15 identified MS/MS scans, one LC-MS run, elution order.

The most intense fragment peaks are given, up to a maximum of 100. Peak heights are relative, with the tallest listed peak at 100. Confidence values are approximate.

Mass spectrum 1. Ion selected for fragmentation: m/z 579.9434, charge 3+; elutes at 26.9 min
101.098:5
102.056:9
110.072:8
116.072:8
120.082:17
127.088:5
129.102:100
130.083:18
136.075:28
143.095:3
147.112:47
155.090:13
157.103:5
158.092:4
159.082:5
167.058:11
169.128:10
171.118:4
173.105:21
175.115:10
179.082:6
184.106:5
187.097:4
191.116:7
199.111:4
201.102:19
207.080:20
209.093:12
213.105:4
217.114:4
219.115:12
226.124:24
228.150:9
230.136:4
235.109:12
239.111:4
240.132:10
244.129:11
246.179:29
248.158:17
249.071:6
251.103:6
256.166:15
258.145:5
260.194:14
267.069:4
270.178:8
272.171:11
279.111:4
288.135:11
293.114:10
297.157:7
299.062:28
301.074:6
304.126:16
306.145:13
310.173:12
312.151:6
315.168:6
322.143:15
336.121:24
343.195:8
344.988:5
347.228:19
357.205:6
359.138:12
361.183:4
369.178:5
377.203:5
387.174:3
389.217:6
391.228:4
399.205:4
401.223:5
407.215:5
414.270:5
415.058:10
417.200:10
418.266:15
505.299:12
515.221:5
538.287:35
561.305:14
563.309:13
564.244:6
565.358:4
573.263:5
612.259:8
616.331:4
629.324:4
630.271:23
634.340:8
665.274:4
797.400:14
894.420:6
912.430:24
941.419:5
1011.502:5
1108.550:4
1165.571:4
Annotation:
129.10	y1-H2O
147.11	y1
136.08	imm. Y
912.43	y7
630.27	b6
248.16	y2
797.40	y6
505.30	y4
244.13	b2
102.06	imm. E
612.26	b6-H2O
634.34	y5
116.07	y2-NH3++
297.16	b3-H2O
315.17	b3
894.42	y7-H2O
1011.50	y8
377.20	y3
369.18	int. GPVD
941.42	b9
1165.57	y10
1108.55	y9
399.21	y6++
616.33	y5-H2O
Plausible peptides: {"DKAEEGPVDYEKETK": "high, 99%"}
Formula: C74H116N18O30 | Precursor mass error: -1.2 ppm

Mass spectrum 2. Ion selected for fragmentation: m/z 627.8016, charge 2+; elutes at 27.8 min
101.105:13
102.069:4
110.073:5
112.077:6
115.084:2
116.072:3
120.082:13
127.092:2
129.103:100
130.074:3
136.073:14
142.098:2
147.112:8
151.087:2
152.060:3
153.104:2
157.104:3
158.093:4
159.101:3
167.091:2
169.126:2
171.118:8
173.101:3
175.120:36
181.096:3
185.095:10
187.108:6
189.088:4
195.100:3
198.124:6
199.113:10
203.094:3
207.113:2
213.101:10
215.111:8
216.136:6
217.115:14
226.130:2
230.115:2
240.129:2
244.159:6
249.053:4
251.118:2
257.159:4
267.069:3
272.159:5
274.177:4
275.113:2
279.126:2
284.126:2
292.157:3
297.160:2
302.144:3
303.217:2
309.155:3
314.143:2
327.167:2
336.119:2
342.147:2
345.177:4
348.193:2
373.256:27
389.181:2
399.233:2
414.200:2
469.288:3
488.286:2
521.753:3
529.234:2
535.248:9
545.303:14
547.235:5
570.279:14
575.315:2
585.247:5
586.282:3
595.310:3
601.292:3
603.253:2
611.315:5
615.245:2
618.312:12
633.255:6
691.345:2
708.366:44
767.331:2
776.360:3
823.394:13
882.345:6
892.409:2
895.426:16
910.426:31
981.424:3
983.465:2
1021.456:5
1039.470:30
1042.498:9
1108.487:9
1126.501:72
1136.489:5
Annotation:
1126.50	y10
708.37	y6
175.12	y1
910.43	y8
1039.47	y9
373.26	y3
545.30	y5
136.07	imm. Y
823.39	y7
1108.49	y10-H2O
198.12	b2-H2O
882.35	b8
216.14	b2
1021.46	y9-H2O
547.24	b5
158.09	y1-NH3
257.16	y2-NH3
345.18	b3
981.42	b9
892.41	y8-H2O
336.12	int. DYG
529.23	b5-H2O
327.17	b3-H2O
488.29	y4
691.35	y6-NH3
767.33	b7
414.20	b4-H2O
Plausible peptides: {"KSESDYGDVVR": "high, 99%"}
Formula: C52H83N15O21 | Precursor mass error: -0.1 ppm

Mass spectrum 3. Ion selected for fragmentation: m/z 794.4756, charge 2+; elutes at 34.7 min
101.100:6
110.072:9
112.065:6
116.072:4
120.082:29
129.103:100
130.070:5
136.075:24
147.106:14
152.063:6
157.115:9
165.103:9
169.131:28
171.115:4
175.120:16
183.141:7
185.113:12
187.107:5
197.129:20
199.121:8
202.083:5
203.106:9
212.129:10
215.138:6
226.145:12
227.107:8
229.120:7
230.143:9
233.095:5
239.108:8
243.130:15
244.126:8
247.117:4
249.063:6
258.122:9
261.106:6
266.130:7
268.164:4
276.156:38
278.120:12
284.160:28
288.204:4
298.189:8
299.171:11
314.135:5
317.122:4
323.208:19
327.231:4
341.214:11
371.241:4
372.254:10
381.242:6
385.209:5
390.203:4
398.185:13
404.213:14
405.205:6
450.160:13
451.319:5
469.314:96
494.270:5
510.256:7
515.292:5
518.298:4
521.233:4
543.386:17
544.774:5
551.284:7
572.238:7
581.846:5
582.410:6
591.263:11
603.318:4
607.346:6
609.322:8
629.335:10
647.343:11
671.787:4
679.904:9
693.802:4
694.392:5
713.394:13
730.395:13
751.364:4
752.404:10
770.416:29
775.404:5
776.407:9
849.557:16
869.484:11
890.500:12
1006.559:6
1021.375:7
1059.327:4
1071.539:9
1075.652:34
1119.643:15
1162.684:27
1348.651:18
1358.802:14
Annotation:
129.10	y1-H2O
469.31	y4
1075.65	y10
1162.68	y11
849.56	y8
1119.64	b11
1358.80	y13
679.90	y13++
1006.56	b10
581.85	y11++
Plausible peptides: {"KTPVSPEPAVIPPKK": "high, 99%"}
Formula: C74H126N18O20 | Precursor mass error: -1.8 ppm

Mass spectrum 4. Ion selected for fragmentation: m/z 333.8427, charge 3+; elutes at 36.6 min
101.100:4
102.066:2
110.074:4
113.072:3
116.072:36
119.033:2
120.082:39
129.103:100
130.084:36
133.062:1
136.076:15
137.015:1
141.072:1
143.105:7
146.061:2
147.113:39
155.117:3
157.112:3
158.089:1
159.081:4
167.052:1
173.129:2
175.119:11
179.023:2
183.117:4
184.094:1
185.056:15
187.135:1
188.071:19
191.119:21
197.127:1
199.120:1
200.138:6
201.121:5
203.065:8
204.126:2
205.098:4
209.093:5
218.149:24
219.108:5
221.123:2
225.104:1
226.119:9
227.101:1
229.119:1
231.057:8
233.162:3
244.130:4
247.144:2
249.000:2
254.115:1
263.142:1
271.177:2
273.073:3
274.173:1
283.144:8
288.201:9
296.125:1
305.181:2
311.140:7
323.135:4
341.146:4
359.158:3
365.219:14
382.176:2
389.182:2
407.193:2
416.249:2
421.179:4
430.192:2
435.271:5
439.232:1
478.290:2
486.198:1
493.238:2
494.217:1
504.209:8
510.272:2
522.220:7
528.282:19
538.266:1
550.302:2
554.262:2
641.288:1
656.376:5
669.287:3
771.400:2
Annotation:
129.10	y1-H2O
120.08	imm. F
147.11	y1
130.08	y1-NH3
218.15	y2
528.28	y4
136.08	imm. Y
365.22	y3
522.22	int. DDKY
200.14	y2-H2O
656.38	y5
201.12	a2
359.16	int. DDK
407.19	int. DKY
382.18	int. YFA
771.40	y6
510.27	y4-H2O
554.26	int. DKYF
229.12	b2
439.23	int. KYF
Plausible peptides: {"IDDKYFAK": "high, 99%"}
Formula: C47H70N10O14 | Precursor mass error: -1.0 ppm

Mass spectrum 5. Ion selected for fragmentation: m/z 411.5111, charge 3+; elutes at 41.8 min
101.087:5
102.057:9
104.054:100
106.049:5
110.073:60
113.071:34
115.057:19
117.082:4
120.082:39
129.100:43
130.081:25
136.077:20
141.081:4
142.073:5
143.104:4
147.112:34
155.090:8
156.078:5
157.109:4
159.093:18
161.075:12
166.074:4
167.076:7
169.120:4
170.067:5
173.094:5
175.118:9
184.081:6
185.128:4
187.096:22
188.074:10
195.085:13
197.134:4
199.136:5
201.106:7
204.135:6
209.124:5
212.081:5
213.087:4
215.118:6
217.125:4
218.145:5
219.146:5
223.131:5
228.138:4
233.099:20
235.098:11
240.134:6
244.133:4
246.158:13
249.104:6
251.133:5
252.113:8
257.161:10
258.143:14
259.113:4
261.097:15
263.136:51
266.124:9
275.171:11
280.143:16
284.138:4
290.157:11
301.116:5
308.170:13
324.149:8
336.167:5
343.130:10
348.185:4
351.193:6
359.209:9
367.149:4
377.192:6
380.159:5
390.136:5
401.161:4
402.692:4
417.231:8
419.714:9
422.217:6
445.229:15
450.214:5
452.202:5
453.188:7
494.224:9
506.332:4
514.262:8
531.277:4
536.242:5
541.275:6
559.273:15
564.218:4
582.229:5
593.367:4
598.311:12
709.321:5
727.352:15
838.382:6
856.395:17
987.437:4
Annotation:
104.05	imm. M
110.07	imm. H
147.11	y1
159.09	imm. W
856.40	y6
727.35	y5
258.14	y2-NH3
598.31	y4
275.17	y2
257.16	y2-H2O
494.22	y7++
453.19	int. EWH
838.38	y6-H2O
452.20	int. WHQ
390.14	int. MEE
582.23	int. EEWH
987.44	y7
Plausible peptides: {"GGMMEEWHQK": "high, 99%"}
Formula: C52H77N15O16S2 | Precursor mass error: +0.0 ppm

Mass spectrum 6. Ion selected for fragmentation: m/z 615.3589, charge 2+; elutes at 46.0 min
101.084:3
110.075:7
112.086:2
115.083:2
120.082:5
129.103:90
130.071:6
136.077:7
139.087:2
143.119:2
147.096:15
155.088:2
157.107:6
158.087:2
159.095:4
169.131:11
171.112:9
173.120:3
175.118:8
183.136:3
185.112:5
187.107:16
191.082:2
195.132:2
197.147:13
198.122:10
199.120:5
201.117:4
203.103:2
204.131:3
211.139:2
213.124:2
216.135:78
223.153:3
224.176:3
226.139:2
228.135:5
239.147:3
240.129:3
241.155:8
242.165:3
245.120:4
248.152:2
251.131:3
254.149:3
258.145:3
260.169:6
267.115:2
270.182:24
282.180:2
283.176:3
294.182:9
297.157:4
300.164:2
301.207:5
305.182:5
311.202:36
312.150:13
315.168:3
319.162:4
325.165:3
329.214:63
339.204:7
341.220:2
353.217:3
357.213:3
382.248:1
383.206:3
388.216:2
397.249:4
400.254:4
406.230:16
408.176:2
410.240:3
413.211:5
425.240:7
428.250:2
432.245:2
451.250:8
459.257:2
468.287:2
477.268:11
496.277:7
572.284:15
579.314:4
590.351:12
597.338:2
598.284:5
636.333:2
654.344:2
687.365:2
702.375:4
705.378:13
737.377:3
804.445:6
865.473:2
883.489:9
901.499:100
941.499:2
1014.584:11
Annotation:
901.50	y9
129.10	y1-H2O
216.14	b2
329.21	b3
406.23	y4
705.38	y7
590.35	y6
1014.58	y10
477.27	y5
198.12	b2-H2O
883.49	y9-H2O
451.25	y9++
425.24	int. IPVD
496.28	int. PVDLA
804.45	y8
305.18	y3
459.26	y5-H2O
687.37	y7-H2O
388.22	y4-H2O
Plausible peptides: {"SKIPVDLATGTK": "high, 99%"}
Formula: C54H96N14O18 | Precursor mass error: +0.4 ppm

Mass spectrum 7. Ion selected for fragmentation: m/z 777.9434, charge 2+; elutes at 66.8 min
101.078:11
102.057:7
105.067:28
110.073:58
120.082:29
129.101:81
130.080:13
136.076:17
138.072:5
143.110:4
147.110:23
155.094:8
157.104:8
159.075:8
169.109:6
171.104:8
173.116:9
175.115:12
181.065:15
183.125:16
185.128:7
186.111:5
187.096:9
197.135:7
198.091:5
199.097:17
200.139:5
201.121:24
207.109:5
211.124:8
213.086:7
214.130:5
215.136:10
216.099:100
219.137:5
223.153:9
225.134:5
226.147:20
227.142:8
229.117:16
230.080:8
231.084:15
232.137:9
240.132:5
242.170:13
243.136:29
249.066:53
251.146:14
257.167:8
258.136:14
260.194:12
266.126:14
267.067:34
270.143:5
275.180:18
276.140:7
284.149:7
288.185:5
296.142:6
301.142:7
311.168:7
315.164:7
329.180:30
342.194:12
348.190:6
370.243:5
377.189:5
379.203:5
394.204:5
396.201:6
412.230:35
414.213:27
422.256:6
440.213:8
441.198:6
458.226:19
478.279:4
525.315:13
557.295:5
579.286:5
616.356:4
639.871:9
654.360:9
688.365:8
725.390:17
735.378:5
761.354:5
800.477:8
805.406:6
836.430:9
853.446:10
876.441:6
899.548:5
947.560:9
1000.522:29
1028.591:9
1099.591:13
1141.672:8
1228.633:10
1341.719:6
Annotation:
129.10	y1-H2O
110.07	imm. H
120.08	imm. F
414.21	b3
136.08	imm. Y
639.87	y11++
1028.59	y9
1141.67	y10
800.48	y7
396.20	b3-H2O
899.55	y8
616.36	y5
Plausible peptides: {"LYHLEVALGHFKK": "fairly high, 90%"}
Formula: C75H115N19O17 | Precursor mass error: +0.3 ppm
Probable co-eluting peptide: SQLEVFQAEIHQK [z=2] - b2 216.10, b3 329.18, y3 412.23, b4 458.23, y4 525.32, b5 557.30, y5 654.36, y6 725.39, y8 1000.52, y9 1099.59, y10 1228.63, y11 1341.72

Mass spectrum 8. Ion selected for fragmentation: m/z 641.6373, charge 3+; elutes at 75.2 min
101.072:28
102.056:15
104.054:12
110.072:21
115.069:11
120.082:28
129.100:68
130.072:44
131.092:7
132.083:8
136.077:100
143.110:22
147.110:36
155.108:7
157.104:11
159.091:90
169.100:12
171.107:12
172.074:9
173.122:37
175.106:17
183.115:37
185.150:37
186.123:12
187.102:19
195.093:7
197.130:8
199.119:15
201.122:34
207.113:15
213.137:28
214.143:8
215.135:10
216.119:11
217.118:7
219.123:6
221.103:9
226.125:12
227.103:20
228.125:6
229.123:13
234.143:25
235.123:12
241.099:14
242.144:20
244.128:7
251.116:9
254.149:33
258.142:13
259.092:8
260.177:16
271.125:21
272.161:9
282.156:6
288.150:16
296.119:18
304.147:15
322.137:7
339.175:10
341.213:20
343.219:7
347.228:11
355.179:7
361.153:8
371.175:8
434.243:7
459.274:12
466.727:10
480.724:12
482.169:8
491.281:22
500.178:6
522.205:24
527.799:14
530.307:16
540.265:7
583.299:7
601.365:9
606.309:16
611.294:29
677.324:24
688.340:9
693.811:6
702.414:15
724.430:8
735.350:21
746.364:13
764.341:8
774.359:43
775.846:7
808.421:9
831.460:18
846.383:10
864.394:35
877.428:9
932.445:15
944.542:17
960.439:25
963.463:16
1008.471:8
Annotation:
136.08	imm. Y
159.09	imm. W
774.36	b6
147.11	y1
864.39	y8
611.29	b5
234.14	y2
960.44	b7
491.28	y5
735.35	y7
271.13	b2-NH3
606.31	y6
963.46	y9
288.15	b2
932.45	a7
102.06	imm. E
258.14	int. GSL
746.36	a6
480.72	b7++
104.05	imm. M
347.23	y3
846.38	y8-H2O
217.12	y2-NH3
583.30	a5
Plausible peptides: {"MRPPEYWVEEDGSLSK": "high, 99%"}
Formula: C85H127N21O28S | Precursor mass error: +1.1 ppm

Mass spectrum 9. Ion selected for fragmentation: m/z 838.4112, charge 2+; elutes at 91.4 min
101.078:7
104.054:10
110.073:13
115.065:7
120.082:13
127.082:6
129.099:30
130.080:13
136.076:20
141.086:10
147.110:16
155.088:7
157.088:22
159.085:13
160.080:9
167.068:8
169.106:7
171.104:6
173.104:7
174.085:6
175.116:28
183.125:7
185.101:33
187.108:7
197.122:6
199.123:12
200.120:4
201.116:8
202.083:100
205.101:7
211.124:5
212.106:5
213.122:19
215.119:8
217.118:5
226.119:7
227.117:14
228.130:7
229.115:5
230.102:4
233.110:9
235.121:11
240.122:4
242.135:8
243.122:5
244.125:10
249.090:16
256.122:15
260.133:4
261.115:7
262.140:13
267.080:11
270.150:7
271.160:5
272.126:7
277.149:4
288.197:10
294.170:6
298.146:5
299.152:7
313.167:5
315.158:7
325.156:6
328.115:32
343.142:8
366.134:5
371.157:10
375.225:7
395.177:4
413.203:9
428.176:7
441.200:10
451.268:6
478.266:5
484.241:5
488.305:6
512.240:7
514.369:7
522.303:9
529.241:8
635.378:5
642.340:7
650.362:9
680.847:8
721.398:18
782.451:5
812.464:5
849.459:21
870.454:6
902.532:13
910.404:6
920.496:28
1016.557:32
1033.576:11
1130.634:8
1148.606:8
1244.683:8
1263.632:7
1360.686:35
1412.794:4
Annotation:
1016.56	y8
147.11	y1
120.08	imm. F
110.07	imm. H
262.14	y2
104.05	imm. M
244.13	y2-H2O
205.10	a2
375.23	y3
488.31	y4
782.45	y6
635.38	y5
Plausible peptides: {"MTGPSADPHFFLLDK": "fairly high, 90%", "SDIPDDLAQAQAYIR": "very low, 5%"}
More than one peptide fits the precursor and some of the fragments.
Formula: C77H114N18O22S | Precursor mass error: +0.2 ppm
Probable co-eluting peptide: SNIPDDLAQAQAYIR [z=2] - b2 202.08, y3 451.27, y4 522.30, y5 650.36, y6 721.40, y7 849.46, y8 920.50, y9 1033.58, y10 1148.61, y11 1263.63, y12 1360.69

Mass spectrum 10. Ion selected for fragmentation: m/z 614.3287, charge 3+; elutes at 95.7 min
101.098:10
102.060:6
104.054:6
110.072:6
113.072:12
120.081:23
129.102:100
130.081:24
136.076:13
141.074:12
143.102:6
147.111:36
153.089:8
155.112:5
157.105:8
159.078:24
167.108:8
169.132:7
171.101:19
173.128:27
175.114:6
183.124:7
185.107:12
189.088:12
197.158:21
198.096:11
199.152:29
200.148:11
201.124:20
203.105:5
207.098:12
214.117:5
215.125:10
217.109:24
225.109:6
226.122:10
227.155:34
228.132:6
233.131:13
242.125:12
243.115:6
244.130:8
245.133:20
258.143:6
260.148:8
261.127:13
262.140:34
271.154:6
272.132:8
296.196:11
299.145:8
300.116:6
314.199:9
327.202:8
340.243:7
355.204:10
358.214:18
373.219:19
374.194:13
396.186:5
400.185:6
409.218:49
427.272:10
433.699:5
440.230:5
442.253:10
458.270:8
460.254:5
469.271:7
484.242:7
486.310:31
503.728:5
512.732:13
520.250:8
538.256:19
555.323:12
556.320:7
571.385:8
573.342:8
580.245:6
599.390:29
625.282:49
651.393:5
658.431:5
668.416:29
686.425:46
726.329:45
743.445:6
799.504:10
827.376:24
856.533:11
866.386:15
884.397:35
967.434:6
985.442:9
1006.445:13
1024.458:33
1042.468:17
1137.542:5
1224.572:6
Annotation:
129.10	y1-H2O
625.28	y5
686.43	b6
726.33	y6
147.11	y1
884.40	y8
262.14	y2
1024.46	y10-H2O
486.31	b4
599.39	b5
668.42	b6-H2O
827.38	y7
120.08	imm. F
373.22	b3
538.26	y4
358.21	int. MLL
1042.47	y10
866.39	y8-H2O
512.73	y10-H2O++
856.53	b8
799.50	b7
985.44	y9
520.25	y4-H2O
244.13	y2-H2O
1224.57	y12-H2O
104.05	imm. M
967.43	y9-H2O
243.12	b2-NH3
258.14	int. SLG
433.70	y8-H2O++
1137.54	y11-H2O
658.43	a6
Plausible peptides: {"KMLLLSLGTGTTSEFDK": "high, 99%"}
Formula: C81H137N19O27S | Precursor mass error: -0.5 ppm

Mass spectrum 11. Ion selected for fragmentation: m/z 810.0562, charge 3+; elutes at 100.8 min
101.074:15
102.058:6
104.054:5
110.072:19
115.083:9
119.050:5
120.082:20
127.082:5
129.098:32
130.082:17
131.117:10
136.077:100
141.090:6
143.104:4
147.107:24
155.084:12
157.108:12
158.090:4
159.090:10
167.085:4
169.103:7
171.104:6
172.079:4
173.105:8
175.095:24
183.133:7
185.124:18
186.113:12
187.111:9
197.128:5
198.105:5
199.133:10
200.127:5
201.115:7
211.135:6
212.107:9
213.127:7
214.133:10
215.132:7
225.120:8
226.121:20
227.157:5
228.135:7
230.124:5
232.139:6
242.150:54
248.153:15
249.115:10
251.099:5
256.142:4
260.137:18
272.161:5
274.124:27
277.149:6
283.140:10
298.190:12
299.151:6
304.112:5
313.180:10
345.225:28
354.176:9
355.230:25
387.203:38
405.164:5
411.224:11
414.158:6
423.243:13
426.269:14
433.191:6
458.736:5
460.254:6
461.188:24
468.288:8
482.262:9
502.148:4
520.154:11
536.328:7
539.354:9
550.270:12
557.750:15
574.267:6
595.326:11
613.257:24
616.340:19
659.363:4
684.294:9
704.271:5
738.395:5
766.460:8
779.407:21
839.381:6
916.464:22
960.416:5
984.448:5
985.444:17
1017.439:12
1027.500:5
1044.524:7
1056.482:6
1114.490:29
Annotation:
136.08	imm. Y
242.15	b2
1114.49	y10
355.23	b3
557.75	y10++
426.27	int. QIIA
1017.44	y9
520.15	int. PGC(mmts)TD
411.22	y3
283.14	int. PQG
354.18	int. APQG
482.26	y4
539.35	b5
960.42	y8
Plausible peptides: {"LQIIAPQGASGDYPGC(mmts)TDLAYTK": "fairly high, 90%"}
Formula: C106H166N26O35S2 | Precursor mass error: +0.7 ppm

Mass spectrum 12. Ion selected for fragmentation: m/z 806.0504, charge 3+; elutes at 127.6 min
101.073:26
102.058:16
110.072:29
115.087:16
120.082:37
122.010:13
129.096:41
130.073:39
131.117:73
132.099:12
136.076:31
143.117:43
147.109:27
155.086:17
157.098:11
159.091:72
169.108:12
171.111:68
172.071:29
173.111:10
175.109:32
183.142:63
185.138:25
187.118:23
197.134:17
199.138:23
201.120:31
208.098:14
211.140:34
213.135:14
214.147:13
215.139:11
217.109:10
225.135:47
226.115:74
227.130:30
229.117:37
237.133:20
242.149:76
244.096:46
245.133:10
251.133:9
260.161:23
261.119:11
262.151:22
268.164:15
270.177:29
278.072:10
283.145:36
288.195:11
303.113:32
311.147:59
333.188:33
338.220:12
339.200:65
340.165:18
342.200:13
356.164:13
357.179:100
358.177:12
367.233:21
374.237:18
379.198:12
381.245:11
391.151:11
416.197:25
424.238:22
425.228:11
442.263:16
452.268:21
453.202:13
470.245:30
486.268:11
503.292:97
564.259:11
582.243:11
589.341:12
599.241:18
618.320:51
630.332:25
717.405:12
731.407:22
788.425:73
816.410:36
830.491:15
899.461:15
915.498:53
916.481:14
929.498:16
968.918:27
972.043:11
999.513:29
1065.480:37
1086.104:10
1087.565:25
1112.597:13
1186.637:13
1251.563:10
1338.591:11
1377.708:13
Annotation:
357.18	int. DGLA
503.29	y5
242.15	int. GLA
788.43	y8
159.09	imm. W
171.11	b2
618.32	y6
143.12	a2
1065.48	y10
333.19	y3
270.18	b3
968.92	y18++
731.41	y7
262.15	y2
367.23	b4
599.24	int. PGSNNE
899.46	y9-NH3
268.16	int. LPG
916.48	y9
1338.59	y12
486.27	y5-NH3
1251.56	y11
Plausible peptides: {"GLVPLPGSNNESWC(mmts)QGLDGLASR": "high, 99%"}
Formula: C102H162N30O34S2 | Precursor mass error: -0.7 ppm

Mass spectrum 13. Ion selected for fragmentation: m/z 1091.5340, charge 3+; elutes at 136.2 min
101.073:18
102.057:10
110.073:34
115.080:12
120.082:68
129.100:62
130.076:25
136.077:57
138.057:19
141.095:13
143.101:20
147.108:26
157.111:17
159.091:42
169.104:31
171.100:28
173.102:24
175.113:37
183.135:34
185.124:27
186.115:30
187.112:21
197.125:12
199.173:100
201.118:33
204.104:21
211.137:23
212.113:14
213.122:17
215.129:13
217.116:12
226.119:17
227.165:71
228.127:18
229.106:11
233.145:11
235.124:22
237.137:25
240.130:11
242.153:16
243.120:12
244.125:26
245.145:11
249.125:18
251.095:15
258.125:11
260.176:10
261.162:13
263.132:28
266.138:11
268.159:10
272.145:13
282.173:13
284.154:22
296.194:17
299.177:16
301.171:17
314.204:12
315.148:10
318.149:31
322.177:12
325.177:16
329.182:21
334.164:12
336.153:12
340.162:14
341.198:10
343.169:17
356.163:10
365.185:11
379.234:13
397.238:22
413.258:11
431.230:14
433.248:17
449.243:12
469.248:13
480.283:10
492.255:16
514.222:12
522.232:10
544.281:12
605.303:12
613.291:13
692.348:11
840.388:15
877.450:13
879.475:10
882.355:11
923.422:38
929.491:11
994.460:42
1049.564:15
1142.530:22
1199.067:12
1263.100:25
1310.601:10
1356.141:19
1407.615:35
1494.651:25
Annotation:
120.08	imm. F
136.08	imm. Y
994.46	y9
159.09	imm. W
923.42	y8
1407.62	y13
1494.65	y14
1263.10	y25++
1142.53	y22++
1356.14	y26++
433.25	int. VYLG
296.19	b3-H2O
840.39	y16++
314.20	b3
449.24	int. ISTF
336.15	int. STF
1199.07	y23++
522.23	int. STFW
Plausible peptides: {"IISTFWGALGGDVYLGKSPNSDAPC(mmts)ANGIFR": "fairly high, 90%"}
Formula: C147H222N38O43S2 | Precursor mass error: +0.2 ppm

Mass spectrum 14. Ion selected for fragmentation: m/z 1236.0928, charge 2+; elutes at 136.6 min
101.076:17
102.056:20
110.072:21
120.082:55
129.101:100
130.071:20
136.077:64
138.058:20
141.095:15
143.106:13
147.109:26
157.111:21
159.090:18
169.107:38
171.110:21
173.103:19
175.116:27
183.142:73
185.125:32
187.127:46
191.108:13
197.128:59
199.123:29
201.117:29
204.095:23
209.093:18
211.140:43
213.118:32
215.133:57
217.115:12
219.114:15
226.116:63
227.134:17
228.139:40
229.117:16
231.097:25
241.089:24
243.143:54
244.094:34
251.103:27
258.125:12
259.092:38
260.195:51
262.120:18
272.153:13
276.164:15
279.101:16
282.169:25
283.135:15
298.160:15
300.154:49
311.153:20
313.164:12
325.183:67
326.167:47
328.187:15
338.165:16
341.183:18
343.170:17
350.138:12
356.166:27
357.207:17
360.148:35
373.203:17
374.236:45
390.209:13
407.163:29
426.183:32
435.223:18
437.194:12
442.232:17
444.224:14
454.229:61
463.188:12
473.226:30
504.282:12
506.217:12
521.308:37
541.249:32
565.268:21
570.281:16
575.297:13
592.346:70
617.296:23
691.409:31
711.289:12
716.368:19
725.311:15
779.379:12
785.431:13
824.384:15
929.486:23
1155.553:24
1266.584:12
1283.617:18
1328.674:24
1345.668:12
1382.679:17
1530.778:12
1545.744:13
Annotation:
592.35	y5
136.08	imm. Y
454.23	int. EPIN
197.13	b2-H2O
120.08	imm. F
260.20	y2
326.17	b3-H2O
374.24	y3
521.31	y4
691.41	y6
473.23	b4
1155.55	y10
617.30	int. PINEY
102.06	imm. E
1283.62	y11
1382.68	y12
357.21	y3-NH3
570.28	b5
328.19	int. DIV
1545.74	y13
504.28	y4-NH3
1266.58	y11-NH3
779.38	b7-H2O
Plausible peptides: {"LTEEPINEYVQSC(mmts)DIVAFNKI": "high, 99%"}
Formula: C109H171N25O36S2 | Precursor mass error: -2.0 ppm

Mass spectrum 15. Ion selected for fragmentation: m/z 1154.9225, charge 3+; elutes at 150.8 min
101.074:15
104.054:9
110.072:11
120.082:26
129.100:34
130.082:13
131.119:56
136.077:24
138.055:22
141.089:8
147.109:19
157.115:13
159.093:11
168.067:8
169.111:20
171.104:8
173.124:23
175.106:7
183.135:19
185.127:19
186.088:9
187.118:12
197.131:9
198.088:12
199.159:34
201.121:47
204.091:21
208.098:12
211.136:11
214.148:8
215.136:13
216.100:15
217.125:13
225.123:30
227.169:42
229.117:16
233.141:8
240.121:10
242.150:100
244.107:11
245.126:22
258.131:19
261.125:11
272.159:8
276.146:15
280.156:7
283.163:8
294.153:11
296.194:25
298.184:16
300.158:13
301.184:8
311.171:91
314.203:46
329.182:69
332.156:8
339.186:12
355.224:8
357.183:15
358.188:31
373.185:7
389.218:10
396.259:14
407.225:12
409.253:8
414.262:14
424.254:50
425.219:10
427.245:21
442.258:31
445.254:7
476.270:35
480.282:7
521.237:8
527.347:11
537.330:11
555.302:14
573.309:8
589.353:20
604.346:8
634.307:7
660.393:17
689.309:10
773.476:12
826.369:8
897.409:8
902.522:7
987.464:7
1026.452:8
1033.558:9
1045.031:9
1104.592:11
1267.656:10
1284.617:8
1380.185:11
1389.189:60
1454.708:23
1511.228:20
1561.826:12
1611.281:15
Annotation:
242.15	b2
311.17	b3-H2O
329.18	b3
1389.19	y25++
424.25	b4-H2O
476.27	y4
129.10	y1-H2O
442.26	b4
225.12	b2-NH3
120.08	imm. F
136.08	imm. Y
1454.71	y26++
1511.23	y27++
589.35	y5
660.39	y6
773.48	y7
537.33	b5-H2O
110.07	imm. H
1380.19	y25-H2O++
1104.59	y10
689.31	int. PLSEFD
1267.66	y11
1033.56	y9
1045.03	y19++
104.05	imm. M
301.18	a3
272.16	int. ALS
902.52	y8
Plausible peptides: {"LQSILMPLSEFDHAEKGDALYAMELALSLEK": "fairly high, 90%"}
Formula: C155H248N36O49S2 | Precursor mass error: -0.2 ppm

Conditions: Sampled organism(s): Solanum tuberosum. The protease used was trypsin. Spectrometer: Q Exactive.